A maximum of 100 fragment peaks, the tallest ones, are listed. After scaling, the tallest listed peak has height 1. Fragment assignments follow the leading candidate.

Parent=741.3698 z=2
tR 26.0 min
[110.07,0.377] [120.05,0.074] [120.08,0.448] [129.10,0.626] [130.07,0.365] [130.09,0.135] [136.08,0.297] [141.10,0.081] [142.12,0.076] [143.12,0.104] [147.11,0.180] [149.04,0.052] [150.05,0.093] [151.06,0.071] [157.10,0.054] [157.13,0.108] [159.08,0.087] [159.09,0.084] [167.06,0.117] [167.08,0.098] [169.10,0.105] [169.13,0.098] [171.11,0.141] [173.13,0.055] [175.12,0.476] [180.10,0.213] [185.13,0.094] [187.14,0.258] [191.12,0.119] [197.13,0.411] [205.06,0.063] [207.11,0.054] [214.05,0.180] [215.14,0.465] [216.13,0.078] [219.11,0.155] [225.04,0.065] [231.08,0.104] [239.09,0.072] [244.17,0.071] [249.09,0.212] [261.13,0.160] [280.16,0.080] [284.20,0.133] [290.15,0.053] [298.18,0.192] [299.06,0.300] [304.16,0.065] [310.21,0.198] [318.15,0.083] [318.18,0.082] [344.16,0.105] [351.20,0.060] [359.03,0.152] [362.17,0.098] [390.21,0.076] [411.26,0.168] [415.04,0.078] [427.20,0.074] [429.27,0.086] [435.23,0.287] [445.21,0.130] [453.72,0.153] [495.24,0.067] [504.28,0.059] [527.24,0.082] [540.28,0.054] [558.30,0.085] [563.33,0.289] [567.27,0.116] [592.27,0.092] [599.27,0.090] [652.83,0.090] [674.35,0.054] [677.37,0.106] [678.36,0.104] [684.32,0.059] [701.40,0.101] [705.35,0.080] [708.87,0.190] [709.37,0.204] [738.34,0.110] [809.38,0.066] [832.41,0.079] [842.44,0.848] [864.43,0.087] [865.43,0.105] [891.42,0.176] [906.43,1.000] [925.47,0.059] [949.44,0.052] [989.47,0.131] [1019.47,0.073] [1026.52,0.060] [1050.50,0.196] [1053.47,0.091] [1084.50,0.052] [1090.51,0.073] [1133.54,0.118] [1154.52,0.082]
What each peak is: y1 +R 175.12, y2 +E 304.16, y4 +SL 504.28, y6 +SM(ox) 738.34, y7 +A 809.38, y8 +P 906.43, y8++ 453.72, y9 +M(ox) 1053.47, y9++ 527.24, y10 +T 1154.52, b2 +LT 215.14, b4 +LT 429.27, y6-CH4SO 674.35, y8-CH4SO 842.44, y8-NH3++ 445.21, y9-CH4SO 989.47, y9-CH4SO++ 495.24, b2-H2O 197.13, b3-H2O 310.21, b4-H2O 411.26, b5-H2O 558.30, a2 187.14, p-CH4SO++ 709.37, internal LTM(ox)-H2O 344.16, internal LTM(ox) 362.17
Ranking:
- LTLTM(ox)PASM(ox)SLER (confidence 99%)
PTMs: oxidation on M5 and oxidation on M9
Chemical formula: C61H108N16O22S2
Monoisotopic mass: 1480.7266 Da
Error: -1.0 ppm
Share of listed intensity explained: 36%
Cleavages seen: 9 of 12
From protein: Cysteine synthase (cysK, B6EJQ9)
Organism: Aliivibrio salmonicida
Residues the ladder does not order: L1-T2, S8-M9, S10-L11

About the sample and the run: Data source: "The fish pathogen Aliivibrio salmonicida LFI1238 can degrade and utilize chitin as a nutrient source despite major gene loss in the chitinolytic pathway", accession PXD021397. This one is from Aliivibrio salmonicida LFI1238. Experimental condition: strain: LFI1238; medium: minimal medium with 1% beta-chitin as sole carbon source; time: mid-exponential phase. The peptides result from digestion with trypsin. Mass spectrometer Q Exactive, fragmentation HCD.